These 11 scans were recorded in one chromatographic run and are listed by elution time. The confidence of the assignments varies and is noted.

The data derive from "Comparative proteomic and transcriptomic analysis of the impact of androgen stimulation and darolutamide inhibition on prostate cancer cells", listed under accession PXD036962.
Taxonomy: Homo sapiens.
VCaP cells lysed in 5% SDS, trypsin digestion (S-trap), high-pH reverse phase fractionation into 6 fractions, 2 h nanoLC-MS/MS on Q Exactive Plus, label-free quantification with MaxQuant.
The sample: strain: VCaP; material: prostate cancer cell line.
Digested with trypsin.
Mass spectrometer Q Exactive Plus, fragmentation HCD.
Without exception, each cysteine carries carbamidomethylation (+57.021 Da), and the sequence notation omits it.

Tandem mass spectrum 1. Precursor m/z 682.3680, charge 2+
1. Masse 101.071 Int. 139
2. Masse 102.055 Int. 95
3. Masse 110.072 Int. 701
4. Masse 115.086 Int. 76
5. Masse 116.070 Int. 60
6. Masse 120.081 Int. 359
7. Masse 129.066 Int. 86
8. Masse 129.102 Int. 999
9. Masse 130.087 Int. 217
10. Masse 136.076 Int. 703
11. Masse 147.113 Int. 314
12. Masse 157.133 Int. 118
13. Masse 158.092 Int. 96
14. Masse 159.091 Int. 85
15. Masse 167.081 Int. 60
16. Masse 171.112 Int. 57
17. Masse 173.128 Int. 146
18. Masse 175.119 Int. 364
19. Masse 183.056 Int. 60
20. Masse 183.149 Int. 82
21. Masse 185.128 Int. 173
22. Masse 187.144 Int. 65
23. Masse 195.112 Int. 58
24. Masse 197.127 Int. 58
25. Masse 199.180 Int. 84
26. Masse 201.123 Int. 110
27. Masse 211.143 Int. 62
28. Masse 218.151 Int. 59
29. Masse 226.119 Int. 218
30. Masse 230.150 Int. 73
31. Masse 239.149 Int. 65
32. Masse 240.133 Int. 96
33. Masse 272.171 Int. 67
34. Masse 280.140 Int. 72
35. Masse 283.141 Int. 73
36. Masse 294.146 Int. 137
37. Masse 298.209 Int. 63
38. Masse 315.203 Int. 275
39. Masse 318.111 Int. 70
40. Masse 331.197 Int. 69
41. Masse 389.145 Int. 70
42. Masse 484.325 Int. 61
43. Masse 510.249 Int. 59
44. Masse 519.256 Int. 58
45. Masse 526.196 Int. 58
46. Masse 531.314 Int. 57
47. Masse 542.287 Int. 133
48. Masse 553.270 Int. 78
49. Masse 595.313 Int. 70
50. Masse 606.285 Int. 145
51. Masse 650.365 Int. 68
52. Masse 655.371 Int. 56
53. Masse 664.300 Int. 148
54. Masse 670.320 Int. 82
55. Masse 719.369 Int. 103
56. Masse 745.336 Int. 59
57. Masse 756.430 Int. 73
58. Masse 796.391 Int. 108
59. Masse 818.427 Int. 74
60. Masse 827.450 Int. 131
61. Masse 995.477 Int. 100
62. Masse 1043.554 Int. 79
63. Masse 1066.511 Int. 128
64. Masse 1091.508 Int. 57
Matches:
#1 KQANDLVSTLM(+15.99)K (prob. 70%)
Neutral mass: 1362.721 Da
Labelled peaks: immonium Q at 101.071, y1-H2O at 129.102, y1-NH3 at 130.087, y1 at 147.113, y2-CH4SO at 230.150, b2-H2O at 239.149, b2-NH3 at 240.133, y2 at 294.146, y9-NH3^2 at 510.249, y5-CH4SO at 531.314, y5 at 595.313, precursor-CH4SO^2 at 650.365

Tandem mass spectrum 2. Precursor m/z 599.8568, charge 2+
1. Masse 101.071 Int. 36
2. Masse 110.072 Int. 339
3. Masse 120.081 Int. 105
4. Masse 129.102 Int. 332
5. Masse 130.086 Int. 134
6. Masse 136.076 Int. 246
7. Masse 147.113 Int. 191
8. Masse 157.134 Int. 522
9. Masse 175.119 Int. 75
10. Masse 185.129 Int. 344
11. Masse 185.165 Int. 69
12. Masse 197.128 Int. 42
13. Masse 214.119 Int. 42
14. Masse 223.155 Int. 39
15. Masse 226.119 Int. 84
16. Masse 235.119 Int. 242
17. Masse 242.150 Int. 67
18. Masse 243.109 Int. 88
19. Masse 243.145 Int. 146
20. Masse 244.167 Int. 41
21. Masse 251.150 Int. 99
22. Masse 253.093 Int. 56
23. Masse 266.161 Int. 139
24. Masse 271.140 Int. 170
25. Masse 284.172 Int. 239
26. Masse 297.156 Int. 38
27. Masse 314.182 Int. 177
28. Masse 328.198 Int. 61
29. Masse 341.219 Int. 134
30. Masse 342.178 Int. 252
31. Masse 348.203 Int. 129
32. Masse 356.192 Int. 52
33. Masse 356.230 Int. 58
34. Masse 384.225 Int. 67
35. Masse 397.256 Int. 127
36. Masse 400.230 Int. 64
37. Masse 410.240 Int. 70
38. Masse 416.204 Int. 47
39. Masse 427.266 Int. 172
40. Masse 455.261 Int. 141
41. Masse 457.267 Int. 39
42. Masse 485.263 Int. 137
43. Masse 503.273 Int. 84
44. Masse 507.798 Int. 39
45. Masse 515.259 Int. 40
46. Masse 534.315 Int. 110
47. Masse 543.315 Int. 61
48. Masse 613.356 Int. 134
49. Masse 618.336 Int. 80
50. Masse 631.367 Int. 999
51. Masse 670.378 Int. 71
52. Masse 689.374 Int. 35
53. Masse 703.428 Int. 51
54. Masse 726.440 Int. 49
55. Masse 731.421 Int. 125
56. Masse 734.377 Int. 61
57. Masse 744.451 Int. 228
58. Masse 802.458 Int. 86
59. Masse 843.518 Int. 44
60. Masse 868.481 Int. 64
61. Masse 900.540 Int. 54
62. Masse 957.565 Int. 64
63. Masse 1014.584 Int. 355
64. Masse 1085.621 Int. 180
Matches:
#1 LAGKELRFHK (prob. 70%)
Neutral mass: 1197.699 Da
Labelled peaks: immonium H at 110.072, immonium F at 120.081, y1-H2O at 129.102, y1-NH3 at 130.086, y1 at 147.113, a2 at 157.134, b2 at 185.129, b3 at 242.150, y2-H2O at 266.161, y2 at 284.172, y8^2 at 507.798, y9^2 at 543.315, y7 at 957.565, y8 at 1014.584, y9 at 1085.621

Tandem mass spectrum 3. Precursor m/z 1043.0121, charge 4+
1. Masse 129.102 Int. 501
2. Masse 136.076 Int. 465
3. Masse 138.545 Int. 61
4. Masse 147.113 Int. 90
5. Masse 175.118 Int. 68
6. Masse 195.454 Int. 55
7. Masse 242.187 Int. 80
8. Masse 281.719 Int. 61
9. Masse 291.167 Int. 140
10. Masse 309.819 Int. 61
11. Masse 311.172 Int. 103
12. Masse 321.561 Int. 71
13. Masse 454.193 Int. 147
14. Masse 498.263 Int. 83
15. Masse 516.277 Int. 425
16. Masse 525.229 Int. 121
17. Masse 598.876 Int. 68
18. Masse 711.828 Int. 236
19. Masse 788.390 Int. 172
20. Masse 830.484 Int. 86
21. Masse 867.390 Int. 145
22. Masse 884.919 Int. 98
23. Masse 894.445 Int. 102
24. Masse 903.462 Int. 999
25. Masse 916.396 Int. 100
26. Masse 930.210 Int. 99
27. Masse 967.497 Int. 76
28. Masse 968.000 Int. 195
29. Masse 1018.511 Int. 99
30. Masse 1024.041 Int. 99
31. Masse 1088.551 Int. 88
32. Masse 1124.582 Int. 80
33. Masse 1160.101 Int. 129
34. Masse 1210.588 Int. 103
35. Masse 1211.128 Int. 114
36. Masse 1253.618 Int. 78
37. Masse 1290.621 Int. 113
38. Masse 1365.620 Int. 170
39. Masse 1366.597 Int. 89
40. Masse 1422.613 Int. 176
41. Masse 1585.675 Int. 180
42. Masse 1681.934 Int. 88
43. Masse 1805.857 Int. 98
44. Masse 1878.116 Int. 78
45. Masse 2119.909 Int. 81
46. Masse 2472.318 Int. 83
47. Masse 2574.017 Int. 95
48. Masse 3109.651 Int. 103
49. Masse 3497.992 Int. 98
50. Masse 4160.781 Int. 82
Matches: unidentified
Neutral mass: 4168.019 Da

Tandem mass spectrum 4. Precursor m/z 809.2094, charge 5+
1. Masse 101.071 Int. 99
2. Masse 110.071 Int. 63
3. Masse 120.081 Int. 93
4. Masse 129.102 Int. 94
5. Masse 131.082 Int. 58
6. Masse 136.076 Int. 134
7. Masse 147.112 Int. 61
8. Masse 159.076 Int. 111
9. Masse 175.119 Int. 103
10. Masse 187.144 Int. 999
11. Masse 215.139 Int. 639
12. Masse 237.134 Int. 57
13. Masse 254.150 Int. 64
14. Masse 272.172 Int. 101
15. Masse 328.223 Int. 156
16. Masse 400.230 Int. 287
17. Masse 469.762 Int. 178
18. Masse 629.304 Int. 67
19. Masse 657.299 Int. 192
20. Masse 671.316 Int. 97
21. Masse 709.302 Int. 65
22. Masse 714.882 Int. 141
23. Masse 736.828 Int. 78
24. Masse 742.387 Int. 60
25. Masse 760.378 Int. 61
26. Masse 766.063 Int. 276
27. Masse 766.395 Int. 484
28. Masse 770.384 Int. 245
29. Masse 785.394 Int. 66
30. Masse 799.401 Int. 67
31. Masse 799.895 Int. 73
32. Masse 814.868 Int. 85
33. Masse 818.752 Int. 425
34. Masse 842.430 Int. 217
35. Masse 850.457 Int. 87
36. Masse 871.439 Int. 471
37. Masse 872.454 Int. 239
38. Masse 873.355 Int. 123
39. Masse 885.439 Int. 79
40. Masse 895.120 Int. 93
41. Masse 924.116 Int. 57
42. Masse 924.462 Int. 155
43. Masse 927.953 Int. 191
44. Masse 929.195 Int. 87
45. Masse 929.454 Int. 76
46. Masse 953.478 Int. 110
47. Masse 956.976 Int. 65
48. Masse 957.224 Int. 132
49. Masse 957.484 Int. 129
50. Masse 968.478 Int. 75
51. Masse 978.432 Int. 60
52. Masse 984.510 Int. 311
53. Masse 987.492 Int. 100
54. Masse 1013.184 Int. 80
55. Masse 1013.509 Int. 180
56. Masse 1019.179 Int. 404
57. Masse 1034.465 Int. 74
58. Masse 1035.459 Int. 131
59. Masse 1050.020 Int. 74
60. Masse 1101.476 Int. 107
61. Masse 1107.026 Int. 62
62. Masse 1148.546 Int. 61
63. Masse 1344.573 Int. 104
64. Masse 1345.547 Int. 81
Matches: unknown
Neutral mass: 4041.011 Da

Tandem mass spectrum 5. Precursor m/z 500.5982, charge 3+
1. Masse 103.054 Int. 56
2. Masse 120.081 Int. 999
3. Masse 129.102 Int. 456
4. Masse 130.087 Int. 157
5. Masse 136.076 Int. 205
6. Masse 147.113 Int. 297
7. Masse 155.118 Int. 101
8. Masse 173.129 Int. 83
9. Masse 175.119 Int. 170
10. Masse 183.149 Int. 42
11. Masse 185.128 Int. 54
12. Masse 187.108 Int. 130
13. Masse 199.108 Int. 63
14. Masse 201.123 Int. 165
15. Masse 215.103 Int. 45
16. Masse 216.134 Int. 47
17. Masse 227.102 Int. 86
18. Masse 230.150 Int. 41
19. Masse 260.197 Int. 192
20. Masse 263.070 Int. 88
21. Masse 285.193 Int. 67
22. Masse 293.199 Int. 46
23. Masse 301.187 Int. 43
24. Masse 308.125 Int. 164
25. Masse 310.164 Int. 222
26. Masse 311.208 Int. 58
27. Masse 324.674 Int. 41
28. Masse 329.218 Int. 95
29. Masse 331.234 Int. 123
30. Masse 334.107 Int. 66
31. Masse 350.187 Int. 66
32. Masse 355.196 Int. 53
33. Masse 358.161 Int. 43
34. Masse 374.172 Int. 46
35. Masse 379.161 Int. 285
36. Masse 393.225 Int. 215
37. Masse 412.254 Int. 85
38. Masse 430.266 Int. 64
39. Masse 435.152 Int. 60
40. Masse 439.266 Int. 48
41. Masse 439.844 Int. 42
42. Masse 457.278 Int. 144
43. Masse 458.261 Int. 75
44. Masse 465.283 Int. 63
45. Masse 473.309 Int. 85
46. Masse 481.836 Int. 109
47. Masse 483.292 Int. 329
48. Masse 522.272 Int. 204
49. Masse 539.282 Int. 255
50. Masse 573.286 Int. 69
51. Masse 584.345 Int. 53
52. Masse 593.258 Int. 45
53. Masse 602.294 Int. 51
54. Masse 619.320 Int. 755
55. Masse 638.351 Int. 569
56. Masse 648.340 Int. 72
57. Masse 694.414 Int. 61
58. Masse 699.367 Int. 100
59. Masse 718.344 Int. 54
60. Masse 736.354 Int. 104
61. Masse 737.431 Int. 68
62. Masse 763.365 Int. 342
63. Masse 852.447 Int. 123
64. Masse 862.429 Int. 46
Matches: none found
Neutral mass: 1498.773 Da
Some peaks fit a peptide that may have been co-isolated: SKIEDYFPEFAR (3+), giving y1 at 175.119, b2 at 216.134, b3 at 329.218, y3 at 393.225, b4 at 458.261, b5 at 573.286, y5 at 619.320, b6 at 736.354

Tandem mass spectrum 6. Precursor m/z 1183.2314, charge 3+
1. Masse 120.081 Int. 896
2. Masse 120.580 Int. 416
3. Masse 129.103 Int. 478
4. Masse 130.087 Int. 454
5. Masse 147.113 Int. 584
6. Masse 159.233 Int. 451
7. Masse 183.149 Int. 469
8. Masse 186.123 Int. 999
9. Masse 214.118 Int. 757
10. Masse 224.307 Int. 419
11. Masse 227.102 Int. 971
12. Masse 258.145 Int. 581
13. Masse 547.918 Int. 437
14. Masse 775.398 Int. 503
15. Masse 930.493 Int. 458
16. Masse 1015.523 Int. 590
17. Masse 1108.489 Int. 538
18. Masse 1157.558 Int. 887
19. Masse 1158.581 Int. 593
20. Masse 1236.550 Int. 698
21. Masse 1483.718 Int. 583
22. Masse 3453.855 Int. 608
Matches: not identified
Neutral mass: 3546.672 Da

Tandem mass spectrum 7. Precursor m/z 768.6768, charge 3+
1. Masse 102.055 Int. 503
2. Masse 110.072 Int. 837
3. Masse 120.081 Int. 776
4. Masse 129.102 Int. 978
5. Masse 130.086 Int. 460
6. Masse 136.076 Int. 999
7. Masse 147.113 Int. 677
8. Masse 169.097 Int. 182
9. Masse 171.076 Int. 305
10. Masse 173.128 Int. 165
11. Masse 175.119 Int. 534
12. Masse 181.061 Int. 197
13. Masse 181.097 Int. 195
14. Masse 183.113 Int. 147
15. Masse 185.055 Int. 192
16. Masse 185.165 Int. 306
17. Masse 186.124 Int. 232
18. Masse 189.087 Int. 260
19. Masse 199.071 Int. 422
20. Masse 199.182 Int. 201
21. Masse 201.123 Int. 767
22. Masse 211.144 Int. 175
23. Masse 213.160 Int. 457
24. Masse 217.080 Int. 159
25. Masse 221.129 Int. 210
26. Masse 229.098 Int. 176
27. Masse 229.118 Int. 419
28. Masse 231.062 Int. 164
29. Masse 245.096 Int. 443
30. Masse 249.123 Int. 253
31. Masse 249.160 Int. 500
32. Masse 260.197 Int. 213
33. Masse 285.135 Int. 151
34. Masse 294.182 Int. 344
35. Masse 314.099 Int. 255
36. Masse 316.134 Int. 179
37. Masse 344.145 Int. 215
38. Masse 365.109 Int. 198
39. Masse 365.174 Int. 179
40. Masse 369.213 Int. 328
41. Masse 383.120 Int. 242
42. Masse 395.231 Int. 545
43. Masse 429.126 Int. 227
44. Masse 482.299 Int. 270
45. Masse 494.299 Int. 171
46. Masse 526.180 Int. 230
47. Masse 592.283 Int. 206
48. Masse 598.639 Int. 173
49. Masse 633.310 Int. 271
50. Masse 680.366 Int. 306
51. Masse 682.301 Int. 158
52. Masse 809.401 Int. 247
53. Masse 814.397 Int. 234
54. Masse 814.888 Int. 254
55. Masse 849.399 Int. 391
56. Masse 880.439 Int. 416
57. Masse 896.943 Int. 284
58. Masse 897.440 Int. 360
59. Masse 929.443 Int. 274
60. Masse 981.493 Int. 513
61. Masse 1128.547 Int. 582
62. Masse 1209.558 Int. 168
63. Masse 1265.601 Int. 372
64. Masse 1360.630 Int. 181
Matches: unknown
Neutral mass: 2303.009 Da

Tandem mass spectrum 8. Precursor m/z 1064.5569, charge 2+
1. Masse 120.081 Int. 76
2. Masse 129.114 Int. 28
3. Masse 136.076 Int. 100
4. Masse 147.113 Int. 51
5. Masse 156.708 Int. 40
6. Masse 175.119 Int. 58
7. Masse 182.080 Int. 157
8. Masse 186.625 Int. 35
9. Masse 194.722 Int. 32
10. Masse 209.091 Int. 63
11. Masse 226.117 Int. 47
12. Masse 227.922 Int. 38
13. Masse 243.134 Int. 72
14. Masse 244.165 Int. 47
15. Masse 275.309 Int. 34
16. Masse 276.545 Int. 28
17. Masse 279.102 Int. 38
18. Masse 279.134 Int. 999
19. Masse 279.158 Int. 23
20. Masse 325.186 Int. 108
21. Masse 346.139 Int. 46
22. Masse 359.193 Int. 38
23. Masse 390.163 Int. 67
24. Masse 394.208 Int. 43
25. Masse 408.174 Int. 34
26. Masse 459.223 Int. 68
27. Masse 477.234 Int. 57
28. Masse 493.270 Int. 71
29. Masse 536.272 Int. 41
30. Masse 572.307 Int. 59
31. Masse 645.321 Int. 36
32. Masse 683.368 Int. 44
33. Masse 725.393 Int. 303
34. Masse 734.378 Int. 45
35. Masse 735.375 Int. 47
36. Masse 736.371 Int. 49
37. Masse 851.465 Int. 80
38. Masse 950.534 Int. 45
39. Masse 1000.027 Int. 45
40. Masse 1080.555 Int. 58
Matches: no reliable match
Neutral mass: 2127.099 Da

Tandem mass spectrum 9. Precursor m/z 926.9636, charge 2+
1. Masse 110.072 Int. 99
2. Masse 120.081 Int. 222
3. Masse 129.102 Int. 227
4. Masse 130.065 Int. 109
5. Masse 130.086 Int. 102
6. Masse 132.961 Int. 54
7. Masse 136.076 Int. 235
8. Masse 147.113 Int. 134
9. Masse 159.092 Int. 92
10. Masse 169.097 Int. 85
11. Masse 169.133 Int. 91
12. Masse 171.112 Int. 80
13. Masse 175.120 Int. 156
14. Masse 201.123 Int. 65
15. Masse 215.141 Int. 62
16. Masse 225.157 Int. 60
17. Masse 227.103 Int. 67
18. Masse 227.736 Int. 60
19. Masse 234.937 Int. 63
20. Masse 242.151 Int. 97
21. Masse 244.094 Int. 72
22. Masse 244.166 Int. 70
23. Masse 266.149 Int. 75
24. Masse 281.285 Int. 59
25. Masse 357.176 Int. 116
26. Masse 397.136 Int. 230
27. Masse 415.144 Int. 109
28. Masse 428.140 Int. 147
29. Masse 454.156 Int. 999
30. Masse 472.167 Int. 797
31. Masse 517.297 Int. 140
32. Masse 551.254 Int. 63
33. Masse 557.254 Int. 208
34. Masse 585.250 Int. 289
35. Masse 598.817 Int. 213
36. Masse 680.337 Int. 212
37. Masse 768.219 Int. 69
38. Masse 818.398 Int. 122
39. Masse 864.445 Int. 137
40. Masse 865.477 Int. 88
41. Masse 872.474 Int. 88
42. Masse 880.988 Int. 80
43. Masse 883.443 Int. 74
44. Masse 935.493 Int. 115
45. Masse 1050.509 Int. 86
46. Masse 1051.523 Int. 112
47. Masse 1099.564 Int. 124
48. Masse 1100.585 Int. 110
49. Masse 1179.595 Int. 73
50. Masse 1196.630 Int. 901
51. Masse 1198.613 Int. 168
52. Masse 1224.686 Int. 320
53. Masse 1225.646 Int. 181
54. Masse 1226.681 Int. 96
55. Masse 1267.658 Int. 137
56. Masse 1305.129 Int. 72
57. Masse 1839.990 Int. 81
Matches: no confident match
Neutral mass: 1851.913 Da

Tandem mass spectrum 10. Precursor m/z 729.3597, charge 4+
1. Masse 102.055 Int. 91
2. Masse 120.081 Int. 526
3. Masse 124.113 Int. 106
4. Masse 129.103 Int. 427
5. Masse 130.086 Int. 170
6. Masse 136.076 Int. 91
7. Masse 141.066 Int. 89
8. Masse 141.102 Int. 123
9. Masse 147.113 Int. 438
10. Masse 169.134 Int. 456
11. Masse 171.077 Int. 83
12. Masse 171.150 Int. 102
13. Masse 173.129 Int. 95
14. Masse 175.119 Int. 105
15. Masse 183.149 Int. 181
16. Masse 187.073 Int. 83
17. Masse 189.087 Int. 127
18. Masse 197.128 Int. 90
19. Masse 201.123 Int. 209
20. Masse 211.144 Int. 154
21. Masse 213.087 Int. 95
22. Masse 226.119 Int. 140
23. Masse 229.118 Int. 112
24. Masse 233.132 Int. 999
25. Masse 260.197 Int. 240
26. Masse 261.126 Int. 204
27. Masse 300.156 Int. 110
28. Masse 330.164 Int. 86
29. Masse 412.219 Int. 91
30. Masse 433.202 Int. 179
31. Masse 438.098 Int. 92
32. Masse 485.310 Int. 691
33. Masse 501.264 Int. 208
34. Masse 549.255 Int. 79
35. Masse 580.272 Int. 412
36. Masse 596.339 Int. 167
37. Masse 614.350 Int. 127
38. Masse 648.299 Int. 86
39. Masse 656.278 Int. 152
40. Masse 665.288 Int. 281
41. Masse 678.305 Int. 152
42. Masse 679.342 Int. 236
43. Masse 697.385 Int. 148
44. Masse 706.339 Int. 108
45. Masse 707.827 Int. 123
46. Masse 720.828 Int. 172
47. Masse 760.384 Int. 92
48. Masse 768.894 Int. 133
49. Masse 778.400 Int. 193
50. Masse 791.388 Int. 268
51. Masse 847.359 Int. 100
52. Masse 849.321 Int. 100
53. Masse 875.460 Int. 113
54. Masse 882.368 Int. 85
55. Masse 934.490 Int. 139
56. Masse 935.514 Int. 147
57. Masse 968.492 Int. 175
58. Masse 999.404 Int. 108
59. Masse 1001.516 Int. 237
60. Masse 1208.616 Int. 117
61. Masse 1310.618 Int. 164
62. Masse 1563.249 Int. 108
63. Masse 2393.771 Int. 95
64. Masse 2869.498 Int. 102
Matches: unassigned
Neutral mass: 2913.410 Da

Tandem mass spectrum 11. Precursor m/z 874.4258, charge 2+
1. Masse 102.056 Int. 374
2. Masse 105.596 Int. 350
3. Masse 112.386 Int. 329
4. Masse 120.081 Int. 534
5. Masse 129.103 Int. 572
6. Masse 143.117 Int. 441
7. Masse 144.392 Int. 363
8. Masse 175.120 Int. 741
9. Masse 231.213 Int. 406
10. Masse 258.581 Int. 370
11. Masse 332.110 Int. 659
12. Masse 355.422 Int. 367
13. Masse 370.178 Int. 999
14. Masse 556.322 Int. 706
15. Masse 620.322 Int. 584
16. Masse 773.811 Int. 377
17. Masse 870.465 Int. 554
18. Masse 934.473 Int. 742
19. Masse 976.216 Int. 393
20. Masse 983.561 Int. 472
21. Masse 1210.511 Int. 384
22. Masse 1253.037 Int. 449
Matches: none found
Neutral mass: 1746.837 Da